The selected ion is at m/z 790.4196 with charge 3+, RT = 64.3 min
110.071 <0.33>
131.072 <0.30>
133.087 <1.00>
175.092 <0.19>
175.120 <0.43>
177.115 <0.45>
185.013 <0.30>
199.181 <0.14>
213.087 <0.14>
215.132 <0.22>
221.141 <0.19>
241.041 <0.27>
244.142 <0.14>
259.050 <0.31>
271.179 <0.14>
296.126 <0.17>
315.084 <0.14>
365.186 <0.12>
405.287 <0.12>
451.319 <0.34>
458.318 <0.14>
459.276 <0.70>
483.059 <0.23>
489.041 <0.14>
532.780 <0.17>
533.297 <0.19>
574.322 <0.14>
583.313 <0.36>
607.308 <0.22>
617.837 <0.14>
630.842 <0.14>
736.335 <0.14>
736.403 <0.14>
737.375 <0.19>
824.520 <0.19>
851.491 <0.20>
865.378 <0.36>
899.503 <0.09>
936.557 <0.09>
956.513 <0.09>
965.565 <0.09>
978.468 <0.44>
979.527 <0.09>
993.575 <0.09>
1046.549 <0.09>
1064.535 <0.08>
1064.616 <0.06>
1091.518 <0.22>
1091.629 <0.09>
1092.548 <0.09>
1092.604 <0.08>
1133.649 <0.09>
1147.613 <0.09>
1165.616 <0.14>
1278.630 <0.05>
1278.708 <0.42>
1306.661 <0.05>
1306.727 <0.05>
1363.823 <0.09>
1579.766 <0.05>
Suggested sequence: [iTRAQ8plex]-DRYLPDTLLLEEC[Methylthio]GLLR - near certain, 99%
Mods: an iTRAQ 8-plex tag on the N-terminus and methylthio (MMTS) blocking on C13
Matched intensity: 29%
Bonds covered: 9 of 16
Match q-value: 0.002
Protein's organism: Homo sapiens
Order not fixed by the main ion series: D1-D6, G14-L16
Marked peaks: 175.120 y1 | 221.141 y4-NH3++ | 271.179 y2-NH3 | 458.318 y4 | 532.780 b6++ | 583.313 b7++ | 607.308 y5 | 630.842 b8-H2O++ | 736.335 y6 | 865.378 y7 | 978.468 y8 | 1046.549 b6-H2O | 1147.613 b7-H2O | 1165.616 b7 | 1278.708 b8

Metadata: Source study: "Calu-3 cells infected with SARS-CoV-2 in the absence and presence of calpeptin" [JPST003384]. Material from Homo sapiens was analysed. Sample conditions: strain: Calu-3; material: cells. Cleavage enzyme: trypsin. Instrument = TripleTOF 5600.